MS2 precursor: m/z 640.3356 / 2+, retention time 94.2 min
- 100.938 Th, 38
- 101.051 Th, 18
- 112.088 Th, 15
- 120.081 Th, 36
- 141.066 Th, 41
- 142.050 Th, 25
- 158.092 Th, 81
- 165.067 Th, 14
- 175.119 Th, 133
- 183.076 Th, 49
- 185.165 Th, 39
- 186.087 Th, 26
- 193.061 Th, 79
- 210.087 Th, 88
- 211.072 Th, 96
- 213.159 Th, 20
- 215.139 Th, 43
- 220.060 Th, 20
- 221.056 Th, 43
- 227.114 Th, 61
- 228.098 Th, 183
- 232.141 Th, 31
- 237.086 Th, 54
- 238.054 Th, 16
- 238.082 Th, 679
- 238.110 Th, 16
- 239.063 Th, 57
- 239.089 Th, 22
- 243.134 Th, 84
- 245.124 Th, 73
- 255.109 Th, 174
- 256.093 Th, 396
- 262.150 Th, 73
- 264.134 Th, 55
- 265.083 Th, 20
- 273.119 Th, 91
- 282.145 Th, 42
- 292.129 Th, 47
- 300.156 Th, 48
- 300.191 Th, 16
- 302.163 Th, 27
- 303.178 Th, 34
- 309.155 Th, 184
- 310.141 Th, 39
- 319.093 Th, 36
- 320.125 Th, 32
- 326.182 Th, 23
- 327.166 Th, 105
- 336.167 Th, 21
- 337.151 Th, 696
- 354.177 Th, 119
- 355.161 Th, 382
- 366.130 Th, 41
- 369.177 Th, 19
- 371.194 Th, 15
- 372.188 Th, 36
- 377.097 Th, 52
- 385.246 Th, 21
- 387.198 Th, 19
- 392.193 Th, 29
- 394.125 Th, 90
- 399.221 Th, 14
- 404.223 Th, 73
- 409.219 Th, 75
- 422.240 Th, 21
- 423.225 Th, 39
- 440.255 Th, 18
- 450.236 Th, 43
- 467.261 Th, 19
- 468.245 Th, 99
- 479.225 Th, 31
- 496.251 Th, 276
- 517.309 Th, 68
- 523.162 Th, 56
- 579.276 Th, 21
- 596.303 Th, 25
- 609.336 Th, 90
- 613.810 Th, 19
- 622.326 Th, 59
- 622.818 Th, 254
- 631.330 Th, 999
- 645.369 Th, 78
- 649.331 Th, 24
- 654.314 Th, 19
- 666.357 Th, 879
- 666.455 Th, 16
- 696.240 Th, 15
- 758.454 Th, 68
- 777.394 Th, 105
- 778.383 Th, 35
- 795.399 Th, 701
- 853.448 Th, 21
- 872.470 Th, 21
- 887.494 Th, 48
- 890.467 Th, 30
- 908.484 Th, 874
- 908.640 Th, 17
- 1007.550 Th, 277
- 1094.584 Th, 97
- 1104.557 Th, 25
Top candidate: [Carbamidomethyl]-QSVLEGLSFSR (prob. 70%)
Precursor neutral mass: 1278.657 Da
Peak labels: imm. R-NH3 112.09; imm. F 120.08; a1 158.09; y1 175.12; int VL-CO 185.17; b1 186.09; int VL 213.16; int LE-CO 215.14; int LE 243.13; a2 245.12; b2-H2O 255.11; b2-NH3 256.09; y2 262.15; b2 273.12; int LEG-H2O 282.15; int LEG 300.16; int SVL 300.19; b3-H2O 354.18; b3-NH3 355.16; b3 372.19; y3-NH3 392.19; int VLEG 399.22; y3 409.22; b4-H2O 467.26; b4-NH3 468.25; y4-NH3 479.23; y4 496.25; b5-H2O 596.30; y5 609.34; parent-H2O++ 631.33; y6-NH3 649.33; b6-NH3 654.31; y6 666.36; y7-H2O 777.39; y7 795.40; b8-H2O 853.45; y8-H2O 890.47; y8 908.48; y9 1007.55; y10 1094.58

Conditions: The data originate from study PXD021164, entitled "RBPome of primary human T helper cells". Taxonomy: Homo sapiens. Recorded for this sample: material: CD4+ T helper cells (TH0 culture); treatment: UV crosslinking; extract: oligo-dT RNA interactome capture eluate, RNase treated. Proteolysis: trypsin. Note that the data were acquired on Q Exactive HF with HCD fragmentation.